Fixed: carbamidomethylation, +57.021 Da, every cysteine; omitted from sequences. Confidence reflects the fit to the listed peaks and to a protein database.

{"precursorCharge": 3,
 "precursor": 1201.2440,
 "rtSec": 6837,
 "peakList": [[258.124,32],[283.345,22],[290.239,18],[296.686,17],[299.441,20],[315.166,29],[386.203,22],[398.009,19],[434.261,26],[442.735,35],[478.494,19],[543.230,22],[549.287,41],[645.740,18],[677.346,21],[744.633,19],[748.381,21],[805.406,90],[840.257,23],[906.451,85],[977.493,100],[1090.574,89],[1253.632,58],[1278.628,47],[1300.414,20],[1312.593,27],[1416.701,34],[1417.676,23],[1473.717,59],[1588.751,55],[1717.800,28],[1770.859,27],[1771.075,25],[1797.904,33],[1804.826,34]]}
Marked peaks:
434.26  y4
549.29  y5 +D
677.35  y6 +Q
748.38  y7 +A
805.41  y8 +G
906.45  y9 +T
977.49  y10 +A
1090.57  y11 +L
1253.63  y12 +Y
1416.70  y13 +Y
1473.72  y14 +G
1588.75  y15 +N(+0.98)
1717.80  y16 +E
1804.83  y17 +S
315.17  b3 +TNV
386.20  b4 +A
1278.63  b13
1797.90  b18
Shortlist: {"TNVANFPGHSGPVTSIAFSEN(+0.98)GYYLATGAQDSSLK": "high, 98%"}
Modified residues: deamidation on N21; Source protein: Pre-mRNA-processing factor 19 (prpf19, A0A8P4GTV2); Taxon: Dicentrarchus labrax

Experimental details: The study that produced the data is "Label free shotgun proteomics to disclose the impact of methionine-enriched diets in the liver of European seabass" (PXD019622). The biological material was derived from Dicentrarchus labrax. Protease used: trypsin. MS/MS acquired on Q Exactive.